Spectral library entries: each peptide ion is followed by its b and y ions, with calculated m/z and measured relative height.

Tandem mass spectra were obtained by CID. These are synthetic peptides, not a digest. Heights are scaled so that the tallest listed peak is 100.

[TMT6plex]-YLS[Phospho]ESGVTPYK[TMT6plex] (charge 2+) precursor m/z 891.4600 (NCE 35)
[376.28]=27.00 "y1"
[393.23]=18.01 "b1"
[447.27]=1.00 "y6^2+"
[490.78]=2.00 "y7^2+"
[506.32]=18.99 "b2"
[539.34]=4.00 "y2"
[636.39]=100.00 "y3"
[638.80]=4.00 "y9^2+"
[673.32]=3.00 "b3"
[695.35]=3.00 "y10^2+"
[737.44]=77.00 "y4"
[802.36]=10.00 "b4"
[836.51]=24.00 "y5"
[893.53]=2.00 "y6"
[946.41]=3.00 "b6"
[980.56]=34.01 "y7"
[1045.48]=30.00 "b7"
[1109.60]=34.01 "y8"
[1146.53]=7.00 "b8"
[1276.60]=5.00 "y9"
[1389.69]=4.00 "y10"
[1406.64]=15.00 "b10"

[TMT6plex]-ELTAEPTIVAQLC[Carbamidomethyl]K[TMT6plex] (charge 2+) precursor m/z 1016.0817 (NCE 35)
[359.21]=16.32 "b1"
[376.28]=36.74 "y1"
[472.30]=16.32 "b2"
[530.82]=3.06 "y7^2+"
[536.31]=11.22 "y2"
[573.34]=18.37 "b3"
[644.38]=29.59 "b4"
[649.39]=12.24 "y3"
[729.91]=4.08 "y11^2+"
[773.42]=100.00 "b5"
[777.45]=14.28 "y4"
[780.44]=1.02 "y12^2+"
[836.98]=1.02 "y13^2+"
[848.49]=29.59 "y5"
[870.48]=8.16 "b6"
[947.55]=28.56 "y6"
[971.52]=20.41 "b7"
[1060.64]=7.14 "y7"
[1084.61]=12.24 "b8"
[1161.69]=4.08 "y8"
[1183.68]=19.38 "b9"
[1254.71]=10.21 "b10"
[1258.74]=88.77 "y9"
[1382.77]=7.14 "b11"
[1387.78]=21.42 "y10"
[1458.82]=14.28 "y11"
[1495.86]=3.06 "b12"
[1559.87]=13.27 "y12"
[1655.89]=11.22 "b13"
[1672.95]=8.16 "y13"

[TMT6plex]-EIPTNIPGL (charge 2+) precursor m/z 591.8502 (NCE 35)
[286.18]=58.01 "y3"
[399.26]=1.00 "y4"
[472.30]=2.00 "b2"
[711.40]=2.00 "y7"
[784.44]=3.00 "b5"
[897.52]=100.00 "b6"

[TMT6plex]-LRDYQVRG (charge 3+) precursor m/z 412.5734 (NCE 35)
[230.14]=9.80 "y4^2+"
[232.14]=7.84 "y2"
[250.18]=27.44 "b2^2+"
[307.69]=100.00 "b3^2+"
[311.67]=3.92 "y5^2+"
[331.21]=50.98 "y3"
[343.25]=19.60 "b1"
[369.18]=5.88 "y6^2+"
[389.23]=15.69 "b4^2+"
[447.23]=3.92 "y7^2+"
[453.26]=72.56 "b5^2+"
[459.27]=47.07 "y4"
[502.79]=49.02 "b6^2+"
[614.38]=3.92 "b3"
[622.33]=56.88 "y5"
[737.36]=9.80 "y6"
[777.45]=3.92 "b4"
[905.50]=3.92 "b5"